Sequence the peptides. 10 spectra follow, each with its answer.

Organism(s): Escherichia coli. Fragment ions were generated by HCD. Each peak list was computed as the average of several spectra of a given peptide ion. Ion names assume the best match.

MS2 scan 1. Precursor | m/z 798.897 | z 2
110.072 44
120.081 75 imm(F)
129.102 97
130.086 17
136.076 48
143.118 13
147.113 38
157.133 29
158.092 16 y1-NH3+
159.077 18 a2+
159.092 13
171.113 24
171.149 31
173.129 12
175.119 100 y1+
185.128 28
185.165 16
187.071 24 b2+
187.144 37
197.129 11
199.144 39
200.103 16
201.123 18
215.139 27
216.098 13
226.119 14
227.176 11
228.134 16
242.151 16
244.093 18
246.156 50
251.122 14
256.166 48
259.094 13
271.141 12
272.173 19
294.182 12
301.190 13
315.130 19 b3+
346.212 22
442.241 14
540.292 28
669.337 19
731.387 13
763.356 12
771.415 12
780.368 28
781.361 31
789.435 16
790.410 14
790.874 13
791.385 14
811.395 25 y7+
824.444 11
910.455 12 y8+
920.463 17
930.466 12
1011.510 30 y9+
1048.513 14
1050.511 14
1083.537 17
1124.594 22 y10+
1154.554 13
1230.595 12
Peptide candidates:
  DAQSALTVSE[Methyl]TTFGR | 0.95
Looks chimeric with: KANEAYMALIMDAR (2+, m/z 798.90): y2+ 246.156, y7+ 789.435, y8+ 920.463, y9+ 1083.537, y10+ 1154.554

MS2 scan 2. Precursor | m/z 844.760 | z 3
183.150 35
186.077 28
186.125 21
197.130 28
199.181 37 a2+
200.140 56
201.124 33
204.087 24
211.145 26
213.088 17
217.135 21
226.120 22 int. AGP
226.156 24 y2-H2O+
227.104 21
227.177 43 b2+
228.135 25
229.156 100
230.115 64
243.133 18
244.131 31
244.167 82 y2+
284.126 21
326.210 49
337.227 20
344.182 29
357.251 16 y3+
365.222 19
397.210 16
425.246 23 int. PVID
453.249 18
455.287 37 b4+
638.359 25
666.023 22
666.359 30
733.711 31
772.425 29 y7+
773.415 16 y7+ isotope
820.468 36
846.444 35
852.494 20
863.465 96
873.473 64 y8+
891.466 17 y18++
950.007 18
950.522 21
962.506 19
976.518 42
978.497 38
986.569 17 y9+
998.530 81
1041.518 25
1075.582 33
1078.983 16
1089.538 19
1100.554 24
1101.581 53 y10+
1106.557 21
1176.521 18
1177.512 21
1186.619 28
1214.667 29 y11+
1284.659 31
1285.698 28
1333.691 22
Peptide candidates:
  LLIDIC[Phospho]GGEAGPVIDITNEATLPK | 0.90

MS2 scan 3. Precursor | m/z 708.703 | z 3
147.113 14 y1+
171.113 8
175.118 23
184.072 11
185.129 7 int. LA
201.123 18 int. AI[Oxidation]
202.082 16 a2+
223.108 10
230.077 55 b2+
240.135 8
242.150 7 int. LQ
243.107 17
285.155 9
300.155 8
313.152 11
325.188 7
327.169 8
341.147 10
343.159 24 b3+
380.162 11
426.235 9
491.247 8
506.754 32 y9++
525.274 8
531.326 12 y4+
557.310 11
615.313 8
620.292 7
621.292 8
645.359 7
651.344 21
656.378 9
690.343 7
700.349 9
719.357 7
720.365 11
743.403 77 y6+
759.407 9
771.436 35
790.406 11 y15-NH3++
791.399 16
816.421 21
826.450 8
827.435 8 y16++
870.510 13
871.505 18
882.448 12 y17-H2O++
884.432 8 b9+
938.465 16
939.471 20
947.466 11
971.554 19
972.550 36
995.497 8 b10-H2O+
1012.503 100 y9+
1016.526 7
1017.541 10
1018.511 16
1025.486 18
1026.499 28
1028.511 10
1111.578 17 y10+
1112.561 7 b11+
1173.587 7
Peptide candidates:
  NDLQGATLAI[Oxidation]VPGDPDRVEK | 0.99

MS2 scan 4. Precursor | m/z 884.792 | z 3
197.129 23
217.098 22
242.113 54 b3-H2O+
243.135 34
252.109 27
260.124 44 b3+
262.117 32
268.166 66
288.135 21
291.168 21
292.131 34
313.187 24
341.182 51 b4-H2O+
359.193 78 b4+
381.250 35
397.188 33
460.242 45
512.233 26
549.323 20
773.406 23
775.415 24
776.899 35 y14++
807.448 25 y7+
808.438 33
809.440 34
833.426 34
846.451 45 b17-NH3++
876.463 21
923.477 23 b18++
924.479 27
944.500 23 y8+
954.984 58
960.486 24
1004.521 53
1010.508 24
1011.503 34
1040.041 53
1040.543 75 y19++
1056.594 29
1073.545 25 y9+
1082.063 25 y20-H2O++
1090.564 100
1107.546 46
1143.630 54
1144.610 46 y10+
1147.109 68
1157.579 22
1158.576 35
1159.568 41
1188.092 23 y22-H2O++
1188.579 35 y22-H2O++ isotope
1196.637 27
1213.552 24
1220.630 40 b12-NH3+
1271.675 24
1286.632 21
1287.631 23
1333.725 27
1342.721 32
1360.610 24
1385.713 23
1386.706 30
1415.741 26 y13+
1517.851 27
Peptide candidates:
  TGTVLTAVLQ[Deamidated]DHGTLAEHDIYIAGR | 0.90

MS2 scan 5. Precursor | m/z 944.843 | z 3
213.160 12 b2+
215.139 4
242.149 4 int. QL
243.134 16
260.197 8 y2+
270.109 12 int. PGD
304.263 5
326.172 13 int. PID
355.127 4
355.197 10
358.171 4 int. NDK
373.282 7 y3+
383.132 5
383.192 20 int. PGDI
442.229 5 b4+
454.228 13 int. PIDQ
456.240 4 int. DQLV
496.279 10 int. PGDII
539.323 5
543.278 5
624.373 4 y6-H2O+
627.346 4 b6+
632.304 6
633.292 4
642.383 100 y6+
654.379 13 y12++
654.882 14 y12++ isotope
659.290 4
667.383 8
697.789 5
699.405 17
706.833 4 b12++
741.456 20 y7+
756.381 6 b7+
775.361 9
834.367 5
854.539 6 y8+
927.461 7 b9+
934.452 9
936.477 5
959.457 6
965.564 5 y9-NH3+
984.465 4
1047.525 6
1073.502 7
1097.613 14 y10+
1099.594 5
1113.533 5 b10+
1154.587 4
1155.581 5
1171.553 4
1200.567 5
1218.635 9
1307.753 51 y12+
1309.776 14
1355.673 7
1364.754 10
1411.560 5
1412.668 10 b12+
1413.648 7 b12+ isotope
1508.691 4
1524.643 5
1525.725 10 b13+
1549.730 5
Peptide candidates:
  VINDKGENGWLE[Carbamidomethyl]IPIDQLVPGDIIK | 0.90
  VINDKGE[Carbamidomethyl]NGWLEIPIDQLVPGDIIK | 0.05

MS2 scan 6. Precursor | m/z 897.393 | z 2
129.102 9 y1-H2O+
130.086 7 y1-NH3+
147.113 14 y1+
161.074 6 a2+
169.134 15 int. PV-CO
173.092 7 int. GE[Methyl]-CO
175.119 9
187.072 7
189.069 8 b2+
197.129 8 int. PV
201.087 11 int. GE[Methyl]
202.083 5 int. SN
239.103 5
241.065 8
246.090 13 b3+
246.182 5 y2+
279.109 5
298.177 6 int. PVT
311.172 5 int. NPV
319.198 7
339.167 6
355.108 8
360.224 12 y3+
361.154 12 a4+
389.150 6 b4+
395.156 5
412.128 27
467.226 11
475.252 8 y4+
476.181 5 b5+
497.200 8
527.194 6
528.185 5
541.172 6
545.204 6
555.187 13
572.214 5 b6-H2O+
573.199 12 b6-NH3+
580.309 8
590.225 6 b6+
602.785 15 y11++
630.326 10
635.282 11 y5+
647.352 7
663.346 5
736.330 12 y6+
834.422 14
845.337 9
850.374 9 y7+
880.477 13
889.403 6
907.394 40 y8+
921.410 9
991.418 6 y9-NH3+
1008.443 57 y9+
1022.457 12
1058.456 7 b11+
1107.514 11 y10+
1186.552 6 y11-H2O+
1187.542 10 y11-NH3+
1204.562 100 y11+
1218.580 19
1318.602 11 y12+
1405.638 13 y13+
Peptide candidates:
  GMGE[Methyl]SNPVTGNTC[Carbamidomethyl]DNVK | 0.99

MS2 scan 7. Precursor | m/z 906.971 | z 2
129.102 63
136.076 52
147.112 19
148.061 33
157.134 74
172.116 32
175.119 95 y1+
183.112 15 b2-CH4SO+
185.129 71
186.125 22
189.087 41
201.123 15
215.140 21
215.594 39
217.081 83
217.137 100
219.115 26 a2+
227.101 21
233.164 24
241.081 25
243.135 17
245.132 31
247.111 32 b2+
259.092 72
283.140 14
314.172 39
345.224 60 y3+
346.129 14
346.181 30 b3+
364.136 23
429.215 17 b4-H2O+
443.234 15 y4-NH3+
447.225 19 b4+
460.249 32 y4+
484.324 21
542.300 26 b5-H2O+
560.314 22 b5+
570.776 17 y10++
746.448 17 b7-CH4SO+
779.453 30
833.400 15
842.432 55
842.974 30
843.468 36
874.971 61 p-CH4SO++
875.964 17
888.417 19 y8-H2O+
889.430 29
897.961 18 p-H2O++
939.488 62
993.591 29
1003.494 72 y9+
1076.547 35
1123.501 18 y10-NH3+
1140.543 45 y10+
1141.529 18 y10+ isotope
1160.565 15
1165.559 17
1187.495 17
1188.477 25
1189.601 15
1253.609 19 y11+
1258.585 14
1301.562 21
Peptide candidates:
  M[Oxidation]VVTLIHPIAMD[Oxidation]DGLR | 0.99

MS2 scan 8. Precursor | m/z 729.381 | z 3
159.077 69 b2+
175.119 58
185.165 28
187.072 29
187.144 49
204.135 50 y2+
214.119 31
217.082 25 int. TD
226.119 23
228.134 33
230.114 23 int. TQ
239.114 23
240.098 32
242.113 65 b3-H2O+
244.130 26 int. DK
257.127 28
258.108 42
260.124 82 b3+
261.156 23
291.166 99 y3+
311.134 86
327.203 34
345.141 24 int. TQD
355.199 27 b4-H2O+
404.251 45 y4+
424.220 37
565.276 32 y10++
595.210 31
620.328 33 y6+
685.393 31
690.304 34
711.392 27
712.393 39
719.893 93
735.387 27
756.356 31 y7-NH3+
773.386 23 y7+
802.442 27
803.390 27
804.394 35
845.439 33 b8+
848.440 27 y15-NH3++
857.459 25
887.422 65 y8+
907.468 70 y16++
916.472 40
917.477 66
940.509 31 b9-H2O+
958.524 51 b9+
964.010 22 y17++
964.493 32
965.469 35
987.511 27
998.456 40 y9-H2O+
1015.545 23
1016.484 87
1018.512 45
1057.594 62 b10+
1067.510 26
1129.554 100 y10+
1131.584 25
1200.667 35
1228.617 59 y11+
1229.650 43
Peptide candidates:
  TGTLTQDKIVLENH[Oxidation]TDISGK | 0.99

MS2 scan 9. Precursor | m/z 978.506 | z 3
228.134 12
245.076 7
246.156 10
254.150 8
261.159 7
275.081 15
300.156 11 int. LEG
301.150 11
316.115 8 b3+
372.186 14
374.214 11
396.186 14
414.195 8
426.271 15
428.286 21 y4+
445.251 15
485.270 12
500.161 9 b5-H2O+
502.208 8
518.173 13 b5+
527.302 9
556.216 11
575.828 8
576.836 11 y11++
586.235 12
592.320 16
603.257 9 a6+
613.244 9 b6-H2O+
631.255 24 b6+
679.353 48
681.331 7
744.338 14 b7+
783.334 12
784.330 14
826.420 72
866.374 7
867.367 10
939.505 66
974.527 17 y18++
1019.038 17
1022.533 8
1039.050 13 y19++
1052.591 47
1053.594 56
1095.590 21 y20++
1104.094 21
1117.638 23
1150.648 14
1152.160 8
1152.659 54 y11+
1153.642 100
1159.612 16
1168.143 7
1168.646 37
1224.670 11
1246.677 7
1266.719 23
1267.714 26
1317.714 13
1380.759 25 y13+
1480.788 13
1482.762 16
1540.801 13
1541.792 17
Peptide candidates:
  ADESDLILEGYI[Oxidation]AFLDPPKETTAPALK | 0.90

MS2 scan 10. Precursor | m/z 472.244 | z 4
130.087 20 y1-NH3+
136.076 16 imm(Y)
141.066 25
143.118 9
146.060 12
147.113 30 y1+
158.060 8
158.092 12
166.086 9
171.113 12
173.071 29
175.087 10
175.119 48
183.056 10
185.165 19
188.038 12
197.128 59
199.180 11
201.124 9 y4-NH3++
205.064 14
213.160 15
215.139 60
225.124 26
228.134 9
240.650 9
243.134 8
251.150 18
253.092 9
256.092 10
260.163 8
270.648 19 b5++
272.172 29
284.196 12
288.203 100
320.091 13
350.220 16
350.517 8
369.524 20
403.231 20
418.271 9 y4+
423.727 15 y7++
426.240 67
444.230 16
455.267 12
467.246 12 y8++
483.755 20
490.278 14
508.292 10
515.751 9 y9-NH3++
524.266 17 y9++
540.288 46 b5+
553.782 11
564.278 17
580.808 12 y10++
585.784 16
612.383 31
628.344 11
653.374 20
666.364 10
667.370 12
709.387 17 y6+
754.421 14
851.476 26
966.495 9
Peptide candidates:
  VL[Dioxidation]HSAWLNSHYQTGLK | 0.99